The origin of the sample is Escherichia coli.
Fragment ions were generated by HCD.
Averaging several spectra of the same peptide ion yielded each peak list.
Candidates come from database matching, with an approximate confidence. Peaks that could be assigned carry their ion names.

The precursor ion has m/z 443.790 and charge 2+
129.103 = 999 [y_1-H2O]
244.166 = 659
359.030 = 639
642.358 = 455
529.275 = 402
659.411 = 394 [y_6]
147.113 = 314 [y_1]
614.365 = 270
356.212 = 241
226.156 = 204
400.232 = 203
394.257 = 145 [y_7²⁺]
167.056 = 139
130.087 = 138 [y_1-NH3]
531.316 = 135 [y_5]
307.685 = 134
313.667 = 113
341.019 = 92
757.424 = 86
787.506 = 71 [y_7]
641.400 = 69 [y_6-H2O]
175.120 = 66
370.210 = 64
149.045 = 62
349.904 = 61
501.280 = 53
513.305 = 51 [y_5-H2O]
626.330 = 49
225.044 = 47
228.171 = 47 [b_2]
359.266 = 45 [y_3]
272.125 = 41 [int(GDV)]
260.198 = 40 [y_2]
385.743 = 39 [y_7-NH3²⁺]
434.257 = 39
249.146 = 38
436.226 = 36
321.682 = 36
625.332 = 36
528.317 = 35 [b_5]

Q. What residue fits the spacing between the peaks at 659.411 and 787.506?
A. A residue mass of 128.095, that of lysine (K), matches the observed gap of 128.095.

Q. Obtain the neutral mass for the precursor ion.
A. In daltons, 885.565, from (m/z − 1.00728) × 2.

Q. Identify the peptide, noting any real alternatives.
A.
- VKKGDVLK | 99%